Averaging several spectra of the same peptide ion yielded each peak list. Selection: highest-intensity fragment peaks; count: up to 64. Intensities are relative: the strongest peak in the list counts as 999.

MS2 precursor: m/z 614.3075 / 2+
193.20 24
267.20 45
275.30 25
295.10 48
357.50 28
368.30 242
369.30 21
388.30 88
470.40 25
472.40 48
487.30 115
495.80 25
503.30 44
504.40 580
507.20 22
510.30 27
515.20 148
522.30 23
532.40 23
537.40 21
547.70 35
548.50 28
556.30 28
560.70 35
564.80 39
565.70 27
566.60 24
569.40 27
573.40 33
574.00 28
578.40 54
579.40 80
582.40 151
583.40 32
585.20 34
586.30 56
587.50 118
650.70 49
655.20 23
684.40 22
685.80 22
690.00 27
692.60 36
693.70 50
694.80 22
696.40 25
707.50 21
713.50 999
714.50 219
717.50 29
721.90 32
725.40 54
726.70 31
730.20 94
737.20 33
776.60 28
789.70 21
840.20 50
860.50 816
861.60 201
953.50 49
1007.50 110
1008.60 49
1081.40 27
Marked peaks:
275.30 → y3
388.30 → y4
503.30 → y5
713.50 → y7
860.50 → y8
1007.50 → y9
504.40 → y9++
368.30 → b3
515.20 → b4
725.40 → b6
953.50 → b8
696.40 → y7-NH3
193.20 → a2
487.30 → a4
369.30 → b3 M+1
714.50 → y7 M+1
861.60 → y8 M+1
1008.60 → y9 M+1
Putative peptide: GYM[Oxidation]FPLDLGAK
Match probability: 0.99
Alternatives: none close
Mods: oxidation on M3; Elemental formula: C57H86N12O16S; Intensity explained: 68%; Residues the ladder does not order: G1-Y2, P5-L6, G9-K11

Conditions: The sample material stems from Schizosaccharomyces pombe. Fragmentation = CID. Fragment masses are of low resolution, good to about 0.5 m/z.